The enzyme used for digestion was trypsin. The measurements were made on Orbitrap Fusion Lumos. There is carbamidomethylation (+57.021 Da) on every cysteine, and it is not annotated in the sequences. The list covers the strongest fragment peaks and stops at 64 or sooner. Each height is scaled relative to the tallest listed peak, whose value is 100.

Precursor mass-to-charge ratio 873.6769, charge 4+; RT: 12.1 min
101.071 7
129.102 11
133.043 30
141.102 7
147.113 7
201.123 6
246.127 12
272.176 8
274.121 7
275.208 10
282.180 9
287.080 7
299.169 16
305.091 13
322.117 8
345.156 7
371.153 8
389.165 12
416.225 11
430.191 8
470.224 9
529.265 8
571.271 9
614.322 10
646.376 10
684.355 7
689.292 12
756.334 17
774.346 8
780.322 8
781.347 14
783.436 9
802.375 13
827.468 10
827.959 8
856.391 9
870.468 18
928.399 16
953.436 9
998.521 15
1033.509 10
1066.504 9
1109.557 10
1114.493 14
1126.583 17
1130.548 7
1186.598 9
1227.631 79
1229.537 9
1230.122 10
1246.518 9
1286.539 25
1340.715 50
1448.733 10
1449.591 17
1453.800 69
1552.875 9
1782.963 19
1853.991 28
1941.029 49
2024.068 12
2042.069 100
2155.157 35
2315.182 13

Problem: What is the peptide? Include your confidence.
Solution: VSLNDCLACSGCITSAETVLITQQSHEELKK (0.99)

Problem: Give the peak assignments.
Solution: {"101.071": "imm. Q", "129.102": "y(1)-H2O", "133.043": "imm. C(cam)", "147.113": "y(1)", "201.123": "internal SL", "246.127": "internal CL-CO", "274.121": "internal CL", "275.208": "y(2)", "282.180": "b(3)-H2O", "287.080": "internal CSG-H2O", "305.091": "internal CSG", "345.156": "internal CLA", "389.165": "internal TSAE", "430.191": "internal SLND", "529.265": "b(5)", "614.322": "y(10)^2", "646.376": "y(5)", "689.292": "b(6)", "783.436": "y(6)", "802.375": "b(7)", "827.468": "y(14)^2", "856.391": "b(8)-NH3", "870.468": "y(7)", "998.521": "y(8)", "1109.557": "y(9)-NH3", "1126.583": "y(9)", "1186.598": "y(21)^2", "1227.631": "y(10)", "1230.122": "y(22)^2", "1340.715": "y(11)", "1453.800": "y(12)", "1552.875": "y(13)", "1782.963": "y(15)", "1853.991": "y(16)", "1941.029": "y(17)", "2024.068": "y(18)-H2O", "2042.069": "y(18)", "2155.157": "y(19)", "2315.182": "y(20)"}

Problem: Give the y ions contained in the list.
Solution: y1, y2, y5, y6, y7, y8, y9, y10, y11, y12, y13, y14, y15, y16, y17, y18, y19, y20, y21 and y22.

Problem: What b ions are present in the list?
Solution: b5, b6 and b7.

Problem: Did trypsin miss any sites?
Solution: Count: 1. Location: after K30.